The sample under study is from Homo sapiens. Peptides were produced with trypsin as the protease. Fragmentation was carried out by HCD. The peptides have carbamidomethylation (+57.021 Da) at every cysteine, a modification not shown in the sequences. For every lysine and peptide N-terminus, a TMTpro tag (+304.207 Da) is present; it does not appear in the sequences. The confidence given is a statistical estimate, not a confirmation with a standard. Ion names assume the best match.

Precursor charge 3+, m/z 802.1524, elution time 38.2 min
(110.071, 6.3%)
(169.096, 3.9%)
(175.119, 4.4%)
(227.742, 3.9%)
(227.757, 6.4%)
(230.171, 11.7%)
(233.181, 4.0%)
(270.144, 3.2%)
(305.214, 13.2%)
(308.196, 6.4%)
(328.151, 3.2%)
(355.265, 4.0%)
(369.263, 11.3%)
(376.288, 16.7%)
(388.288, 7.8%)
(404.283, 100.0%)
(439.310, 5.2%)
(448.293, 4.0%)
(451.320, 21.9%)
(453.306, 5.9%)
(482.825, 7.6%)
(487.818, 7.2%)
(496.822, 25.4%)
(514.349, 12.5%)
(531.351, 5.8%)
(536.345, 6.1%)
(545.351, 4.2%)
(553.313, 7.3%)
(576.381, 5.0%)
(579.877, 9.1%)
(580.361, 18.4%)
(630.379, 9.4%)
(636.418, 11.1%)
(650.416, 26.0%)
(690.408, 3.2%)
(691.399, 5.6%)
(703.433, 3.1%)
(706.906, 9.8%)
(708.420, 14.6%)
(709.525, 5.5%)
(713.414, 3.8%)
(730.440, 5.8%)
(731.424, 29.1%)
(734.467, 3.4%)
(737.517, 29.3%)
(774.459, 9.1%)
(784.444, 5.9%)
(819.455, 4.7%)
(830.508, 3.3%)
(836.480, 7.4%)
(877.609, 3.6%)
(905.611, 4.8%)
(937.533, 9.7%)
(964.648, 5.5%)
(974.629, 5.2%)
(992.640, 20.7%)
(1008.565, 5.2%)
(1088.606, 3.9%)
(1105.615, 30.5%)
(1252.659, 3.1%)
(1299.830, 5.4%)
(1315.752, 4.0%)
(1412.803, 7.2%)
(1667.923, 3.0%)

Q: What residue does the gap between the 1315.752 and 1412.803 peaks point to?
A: The spacing comes out at 97.051. That corresponds to proline (P), residue mass 97.053.

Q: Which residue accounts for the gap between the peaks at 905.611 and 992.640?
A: gap=87.029; residue=serine (S); residue mass=87.032

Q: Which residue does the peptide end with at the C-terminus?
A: Lysine, written K.

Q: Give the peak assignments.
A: 451.32 -> y1 +K, 580.36 -> y2 +E, 708.42 -> y3 +Q, 836.48 -> y4 +Q, 937.53 -> y5 +T, 1008.57 -> y6 +A, 1105.62 -> y7 +P, 553.31 -> y7++, 1315.75 -> y9 +PL, 1412.80 -> y10 +P, 706.91 -> y10++, 1667.92 -> y13 +PAS, 737.52 -> b1 +K, 369.26 -> b1++, 905.61 -> b3 +PA, 453.31 -> b3++, 992.64 -> b4 +S, 496.82 -> b4++, 545.35 -> b5++ +P, 1299.83 -> b7 +PL, 650.42 -> b7++, 734.47 -> b9++ +PA, 690.41 -> y3-H2O, 691.40 -> y3-NH3, 819.46 -> y4-NH3, 1088.61 -> y7-NH3, 974.63 -> b4-H2O, 487.82 -> b4-H2O++, 536.35 -> b5-H2O++, 709.53 -> a1, 877.61 -> a3, 964.65 -> a4, 169.10 -> PA internal, 270.14 -> PAT internal, 308.20 -> PPL internal, 305.21 -> cleaved tag

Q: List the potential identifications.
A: KPASPPLPATQQEK [secure, 99%]

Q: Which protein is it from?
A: Capping protein-inhibiting regulator of actin dynamics (CRACD, Q6ZU35), residues 1039 to 1052.